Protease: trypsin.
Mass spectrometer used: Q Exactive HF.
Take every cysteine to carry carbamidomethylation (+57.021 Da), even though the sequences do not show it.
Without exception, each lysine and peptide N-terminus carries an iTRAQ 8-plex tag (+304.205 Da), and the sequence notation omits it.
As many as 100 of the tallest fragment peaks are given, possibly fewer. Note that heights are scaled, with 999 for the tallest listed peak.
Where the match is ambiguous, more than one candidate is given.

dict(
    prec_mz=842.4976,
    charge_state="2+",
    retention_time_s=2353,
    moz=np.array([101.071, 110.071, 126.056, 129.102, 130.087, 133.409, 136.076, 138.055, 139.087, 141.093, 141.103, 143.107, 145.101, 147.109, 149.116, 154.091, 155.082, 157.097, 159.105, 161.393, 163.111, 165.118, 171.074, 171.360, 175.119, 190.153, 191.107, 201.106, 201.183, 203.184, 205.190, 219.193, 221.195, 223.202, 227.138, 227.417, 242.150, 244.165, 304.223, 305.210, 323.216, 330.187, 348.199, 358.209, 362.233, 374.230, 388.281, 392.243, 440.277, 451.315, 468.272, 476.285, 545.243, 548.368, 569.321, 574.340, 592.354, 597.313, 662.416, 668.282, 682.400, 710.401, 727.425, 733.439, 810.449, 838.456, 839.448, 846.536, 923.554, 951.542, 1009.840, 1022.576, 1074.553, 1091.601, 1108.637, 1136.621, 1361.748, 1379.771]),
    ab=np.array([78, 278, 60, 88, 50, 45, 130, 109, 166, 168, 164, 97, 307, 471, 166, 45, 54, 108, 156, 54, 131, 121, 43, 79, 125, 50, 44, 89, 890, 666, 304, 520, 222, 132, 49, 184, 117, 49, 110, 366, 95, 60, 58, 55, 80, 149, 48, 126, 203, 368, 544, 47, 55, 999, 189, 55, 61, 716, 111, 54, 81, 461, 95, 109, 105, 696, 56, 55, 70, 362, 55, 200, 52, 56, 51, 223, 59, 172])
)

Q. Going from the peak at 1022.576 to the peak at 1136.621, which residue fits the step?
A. Difference 114.045, in line with asparagine (N) (residue mass 114.043).

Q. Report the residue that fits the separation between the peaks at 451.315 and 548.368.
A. Here the gap is 97.053, a match for proline (P) with its residue mass of 97.053.

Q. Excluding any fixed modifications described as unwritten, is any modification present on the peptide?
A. Modifications to report: none.

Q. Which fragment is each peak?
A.
101.071: immonium Q
136.076: immonium Y
305.210: cleaved tag
440.277: a1
451.315: y1
468.272: b1
548.368: y2
569.321: a2
597.313: b2
662.416: y3
682.400: a3
710.401: b3
733.439: y4
838.456: b4
846.536: y5
951.542: b5
1022.576: b6
1136.621: b7

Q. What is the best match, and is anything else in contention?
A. YELQLANPK [firm, 99%]

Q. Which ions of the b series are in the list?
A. b1, b2, b3, b4, b5, b6 and b7.

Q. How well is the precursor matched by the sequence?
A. The computed m/z is 842.4981; the error is therefore -0.6 ppm.

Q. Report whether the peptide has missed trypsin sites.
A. None.